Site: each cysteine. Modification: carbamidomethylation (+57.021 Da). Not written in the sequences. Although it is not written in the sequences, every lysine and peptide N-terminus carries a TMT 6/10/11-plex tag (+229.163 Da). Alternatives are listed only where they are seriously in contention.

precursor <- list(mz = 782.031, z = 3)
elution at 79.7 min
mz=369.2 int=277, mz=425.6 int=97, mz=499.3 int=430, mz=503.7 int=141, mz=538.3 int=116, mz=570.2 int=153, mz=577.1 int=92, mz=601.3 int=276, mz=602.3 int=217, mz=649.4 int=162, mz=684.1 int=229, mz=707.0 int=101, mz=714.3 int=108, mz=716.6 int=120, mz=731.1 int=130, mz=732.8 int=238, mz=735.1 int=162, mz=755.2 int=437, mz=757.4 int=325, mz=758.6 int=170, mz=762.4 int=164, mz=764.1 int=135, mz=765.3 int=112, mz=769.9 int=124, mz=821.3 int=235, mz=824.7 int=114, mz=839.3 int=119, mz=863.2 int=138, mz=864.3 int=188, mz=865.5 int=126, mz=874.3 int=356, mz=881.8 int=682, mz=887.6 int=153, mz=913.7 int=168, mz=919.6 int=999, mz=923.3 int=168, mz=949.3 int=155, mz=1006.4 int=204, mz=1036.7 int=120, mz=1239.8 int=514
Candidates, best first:
#1 GNFGGS(ph)FAGSFGGAGGHAPGVAR, 90%
#2 GNFGGSFAGS(ph)FGGAGGHAPGVAR, 10%
The fragments leave the site open.
Molecular formula: C97[13C]4H148N30[15N]O32P
Protein match: Heterogeneous nuclear ribonucleoprotein M (HNRNPM, P52272)
Protein positions: 628-650
Organism: Homo sapiens
Observed mass: 2343.071 Da
Order not shown by the fragments: G1-F11, G12-A14, G15-H17, P19-R23
Explained peaks for the leading candidate:
499.3	y5
874.3	b18-98^2+ or y10-18
821.3	y9
1006.4	y12 or b9-98
762.4	b14^2+
649.4	y15^2+ or b12-98^2+
949.3	y11 or b8-98
570.2	y6
503.7	y12^2+
1036.7	b22-98^2+
839.3	b17-98^2+

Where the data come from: Organism: Homo sapiens. Sample conditions: strain: HEK293T; material: cells; extract: phosphopeptide enrichment (Fe-NTA); fraction: 1. The proteins underwent trypsin digestion. MS/MS on Orbitrap Fusion Lumos, fragmentation by CID. Fragments were measured at unit resolution, so match them within 0.5 m/z.